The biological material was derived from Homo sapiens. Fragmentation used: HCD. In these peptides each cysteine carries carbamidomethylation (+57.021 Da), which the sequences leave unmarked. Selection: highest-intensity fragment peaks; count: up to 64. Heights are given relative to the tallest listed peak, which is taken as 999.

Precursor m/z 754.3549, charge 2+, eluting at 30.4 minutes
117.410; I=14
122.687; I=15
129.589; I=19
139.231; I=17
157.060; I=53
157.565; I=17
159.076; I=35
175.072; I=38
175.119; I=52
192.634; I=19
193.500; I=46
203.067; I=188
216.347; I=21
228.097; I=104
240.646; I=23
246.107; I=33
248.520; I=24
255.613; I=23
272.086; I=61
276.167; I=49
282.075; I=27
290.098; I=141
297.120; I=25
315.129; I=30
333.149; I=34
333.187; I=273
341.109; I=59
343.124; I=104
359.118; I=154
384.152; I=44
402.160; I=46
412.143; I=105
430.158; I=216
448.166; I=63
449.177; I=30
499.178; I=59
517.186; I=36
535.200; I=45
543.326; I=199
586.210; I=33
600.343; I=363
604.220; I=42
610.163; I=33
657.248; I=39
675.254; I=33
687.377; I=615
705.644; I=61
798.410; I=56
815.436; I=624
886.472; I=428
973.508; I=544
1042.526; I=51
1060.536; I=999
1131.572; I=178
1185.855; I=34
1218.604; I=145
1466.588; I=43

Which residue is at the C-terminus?
Arginine, i.e. R.

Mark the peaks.
y1 +R at 175.119 | y2 +T at 276.167 | y3 +G at 333.187 | y5 +PL at 543.326 | y6 +G at 600.343 | y7 +S at 687.377 | y8 +Q at 815.436 | y9 +A at 886.472 | y10 +S at 973.508 | y11 +S at 1060.536 | y12 +A at 1131.572 | y13 +S at 1218.604 | b2 +SD at 203.067 | b3 +S at 290.098 | b5 +SA at 448.166 | b6 +S at 535.200 | y8-17 at 798.410 | y11-18 at 1042.526 | b3-18 at 272.086 | b4-18 at 359.118 | b5-18 at 430.158 | b6-18 at 517.186 | b7-18 at 604.220 | b8-18 at 675.254 | a2 at 175.072 | int. SA at 159.076 | int. SSA-18 at 228.097 | int. SSA at 246.107

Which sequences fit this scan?
#1 SDSSASSAQSGPLGTR	very strong

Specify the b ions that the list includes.
b2, b3, b5 and b6.

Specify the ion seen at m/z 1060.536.
Ion y11 is the peak at m/z 1060.536: the last 11 residues (SSAQSGPLGTR), charge 1+.

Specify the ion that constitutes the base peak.
It is y11 at m/z 1060.536: the last 11 residues (SSAQSGPLGTR), charge 1+.